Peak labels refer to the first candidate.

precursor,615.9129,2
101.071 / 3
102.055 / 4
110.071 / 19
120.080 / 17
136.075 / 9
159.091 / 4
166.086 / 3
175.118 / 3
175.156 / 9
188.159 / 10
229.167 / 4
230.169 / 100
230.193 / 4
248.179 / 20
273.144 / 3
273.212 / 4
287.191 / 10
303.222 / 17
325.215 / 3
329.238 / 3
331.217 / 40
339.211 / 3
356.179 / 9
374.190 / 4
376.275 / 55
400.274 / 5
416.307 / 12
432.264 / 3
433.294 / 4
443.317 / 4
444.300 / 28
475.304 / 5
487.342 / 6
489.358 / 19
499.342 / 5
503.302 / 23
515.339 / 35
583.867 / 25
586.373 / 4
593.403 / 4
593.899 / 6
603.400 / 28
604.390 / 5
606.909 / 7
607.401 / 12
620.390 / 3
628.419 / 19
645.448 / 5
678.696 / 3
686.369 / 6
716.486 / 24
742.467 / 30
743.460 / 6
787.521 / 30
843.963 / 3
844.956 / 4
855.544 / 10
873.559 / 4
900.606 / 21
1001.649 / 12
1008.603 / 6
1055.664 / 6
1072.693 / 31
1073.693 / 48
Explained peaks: y(1) +K[TMT6plex] = 376.28, y(2) +L = 489.36, y(3) +N = 603.40, y(4) +L = 716.49, y(5) +A = 787.52, y(6) +I = 900.61, b(1) +[TMT6plex]-T = 331.22, b(2) +I = 444.30, b(3) +A = 515.34, b(4) +L = 628.42, b(5) +N = 742.47, b(6) +L = 855.54, y(3)-NH3 = 586.37, a(1) = 303.22, a(2) = 416.31, a(3) = 487.34, p-H2O++ = 606.91, p-NH3++ = 607.40, cleaved tag = 230.17
Matches: {"[TMT6plex]-TIALNLK[TMT6plex]": "99%"}
Modifications: a TMT 6/10/11-plex tag on the N-terminus and a TMT 6/10/11-plex tag on K7
Molecular formula: C51[13C]8H105N11[15N]2O14
Calculated monoisotopic mass: 1229.8113 Da
Precursor error: -0.0 ppm
Cleavages seen: 6 of 6
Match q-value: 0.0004
Residues whose order the peaks leave open: none

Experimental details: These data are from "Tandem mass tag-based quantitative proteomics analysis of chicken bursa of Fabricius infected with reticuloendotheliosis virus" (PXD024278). Material from Gallus gallus was analysed. The study examines how reticuloendotheliosis virus infection changes the proteome of the chicken bursa of Fabricius over time. Uninfected control chickens were compared with chickens 7, 14, 21 and 28 days after intraperitoneal infection, three chickens per group, using TMT labelling with all groups pooled in each multiplexed set. Experimental condition: strain: specific-pathogen-free chicken; material: bursa of Fabricius; fraction: 5. Proteolysis: trypsin. The mass spectrometer used was Q Exactive Plus, with HCD as the fragmentation method.